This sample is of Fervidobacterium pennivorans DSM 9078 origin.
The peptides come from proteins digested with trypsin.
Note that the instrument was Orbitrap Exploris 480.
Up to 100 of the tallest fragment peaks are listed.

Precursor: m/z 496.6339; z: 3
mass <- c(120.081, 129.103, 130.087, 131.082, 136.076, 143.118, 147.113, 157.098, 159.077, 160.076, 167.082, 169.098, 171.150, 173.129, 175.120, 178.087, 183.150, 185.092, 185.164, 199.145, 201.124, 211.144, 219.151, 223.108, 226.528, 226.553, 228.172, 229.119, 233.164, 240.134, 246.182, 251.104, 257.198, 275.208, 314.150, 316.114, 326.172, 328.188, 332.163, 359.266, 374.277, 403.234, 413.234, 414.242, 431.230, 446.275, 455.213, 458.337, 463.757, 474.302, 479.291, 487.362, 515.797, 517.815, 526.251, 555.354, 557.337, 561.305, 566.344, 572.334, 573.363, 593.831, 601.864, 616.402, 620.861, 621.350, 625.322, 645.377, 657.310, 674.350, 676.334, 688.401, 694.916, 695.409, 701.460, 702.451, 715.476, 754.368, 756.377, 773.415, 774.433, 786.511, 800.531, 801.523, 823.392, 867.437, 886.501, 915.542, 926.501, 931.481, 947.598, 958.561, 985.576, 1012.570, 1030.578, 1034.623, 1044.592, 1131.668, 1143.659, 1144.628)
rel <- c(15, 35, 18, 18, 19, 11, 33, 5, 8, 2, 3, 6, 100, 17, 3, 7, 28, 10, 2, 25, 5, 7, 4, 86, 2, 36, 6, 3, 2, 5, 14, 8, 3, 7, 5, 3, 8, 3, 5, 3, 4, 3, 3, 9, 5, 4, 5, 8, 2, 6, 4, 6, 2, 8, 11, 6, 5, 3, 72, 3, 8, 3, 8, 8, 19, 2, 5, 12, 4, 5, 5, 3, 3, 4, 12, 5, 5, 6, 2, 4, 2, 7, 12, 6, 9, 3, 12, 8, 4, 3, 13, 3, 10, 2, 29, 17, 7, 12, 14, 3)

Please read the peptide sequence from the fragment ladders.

The precursor, m/z 496.6339 with charge state 3+, has neutral mass 1486.880 Da.

The y series is read from the C-terminus and starts from water plus a proton (19.018):
y1 147.113: +128.095 = K
y2 246.182: +99.069 = V
y3 359.266: +113.084 = L/I
y4 458.337: +99.071 = V
y5 573.363: +115.026 = D
y6 701.460: +128.097 = K
y7 800.531: +99.071 = V
y8 947.598: +147.067 = F
y9 1034.623: +87.025 = S
y10 1131.668: +97.045 = P
Subtract the last y ion from the whole peptide (MH+): 356.22 = a gap, not read here

b ladder as read from the N-terminus, with a proton (1.007) as the base:
b2 199.145: +198.138 = maybe V + V
b? 915.542: +716.397 = a gap, not read here

The complement of y 1131.668 lies 158.08 from b 199.145: a gap that may be A + S, or G + T (this step gives no order)

Reading, N- to C-terminus: <198.138><158.08>PSFVKDVLVK (unresolved stretches are given as masses). Leu and Ile weigh the same, so both are written L.

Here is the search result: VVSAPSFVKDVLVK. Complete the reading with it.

198.138: VV, 198.137 by calculation
158.08: SA, 158.069 by calculation
Its calculated mass is 1486.876 Da, and the precursor gives 1486.880.

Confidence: 99%
Labelled peaks:
a2 171.150
y10++ 566.344
y1-H2O 129.103
y1 147.113
b2 199.145
y1-NH3 130.087
y9 1034.623
F immonium 120.081
y2 246.182
y8 947.598
y10 1131.668
y6 701.460
y12++ 645.377
y7 800.531
y11++ 601.864
y9++ 517.815
y5 573.363
y4 458.337
b9 915.542
y8++ 474.302
y5-H2O 555.354
y2-H2O 228.172
PSF internal 332.163
y10-H2O++ 557.337
PSFV internal 431.230
PSFVKD internal 674.350
PSF-H2O internal 314.150
y13++ 694.916
y3 359.266
DVL internal 328.188
Looks chimeric with: SYPLDEAVELVKK [z=3] - b2 251.104, y2 275.208, y3 374.277, y4 487.362, y5 616.402, y6 715.476, y7 786.511, y9 1030.578, y10 1143.659